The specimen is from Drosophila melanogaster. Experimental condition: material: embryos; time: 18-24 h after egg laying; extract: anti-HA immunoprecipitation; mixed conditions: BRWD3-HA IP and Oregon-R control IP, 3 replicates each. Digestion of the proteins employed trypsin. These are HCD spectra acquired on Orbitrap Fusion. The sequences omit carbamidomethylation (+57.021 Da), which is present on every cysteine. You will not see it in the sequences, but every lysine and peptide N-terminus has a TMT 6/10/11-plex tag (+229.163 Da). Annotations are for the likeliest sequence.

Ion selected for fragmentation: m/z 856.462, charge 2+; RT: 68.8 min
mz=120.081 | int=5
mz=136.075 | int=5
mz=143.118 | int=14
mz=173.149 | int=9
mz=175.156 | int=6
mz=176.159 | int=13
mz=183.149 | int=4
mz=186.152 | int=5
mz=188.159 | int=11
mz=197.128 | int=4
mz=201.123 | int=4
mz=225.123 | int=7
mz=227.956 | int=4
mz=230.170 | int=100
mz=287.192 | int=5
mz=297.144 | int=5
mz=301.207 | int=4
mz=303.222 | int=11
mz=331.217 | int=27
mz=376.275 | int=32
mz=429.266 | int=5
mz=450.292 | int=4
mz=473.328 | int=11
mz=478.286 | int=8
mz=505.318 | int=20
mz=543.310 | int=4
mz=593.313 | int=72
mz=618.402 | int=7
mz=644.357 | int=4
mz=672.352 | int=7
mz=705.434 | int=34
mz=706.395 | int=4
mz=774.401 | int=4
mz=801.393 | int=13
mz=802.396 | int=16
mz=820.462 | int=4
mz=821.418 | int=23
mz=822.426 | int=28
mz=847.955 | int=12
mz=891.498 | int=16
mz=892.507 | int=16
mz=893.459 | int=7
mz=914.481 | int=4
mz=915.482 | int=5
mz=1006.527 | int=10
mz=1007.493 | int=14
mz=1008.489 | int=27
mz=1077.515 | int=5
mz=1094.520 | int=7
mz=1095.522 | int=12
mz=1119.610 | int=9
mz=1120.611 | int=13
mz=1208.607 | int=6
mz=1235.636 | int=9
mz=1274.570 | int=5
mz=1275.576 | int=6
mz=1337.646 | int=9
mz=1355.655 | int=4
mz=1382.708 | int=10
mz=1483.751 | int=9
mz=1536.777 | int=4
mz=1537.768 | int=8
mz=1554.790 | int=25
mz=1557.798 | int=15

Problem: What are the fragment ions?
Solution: 230.17 = cleaved tag | 593.31 = b3 | 705.43 = y4 | 376.28 = y1 | 331.22 = b1 | 821.42 = b5 | 505.32 = y2 | 892.51 = y6 iso1 | 891.50 = y6 | 1007.49 = b7 | 847.96 = precursor-NH3^2 | 303.22 = a1 | 1006.53 = y7 | 1119.61 = y8 | 478.29 = b2 | 1094.52 = b8 | 618.40 = y3 | 120.08 = immonium F | 820.46 = y5 | 706.40 = b4 | 450.29 = a2

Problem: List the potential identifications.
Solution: TFDIDADSLEK
Chance of being right: 0.99
Other possibilities: none found

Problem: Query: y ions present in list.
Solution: y1, y2, y3, y4, y5, y6, y7 and y8.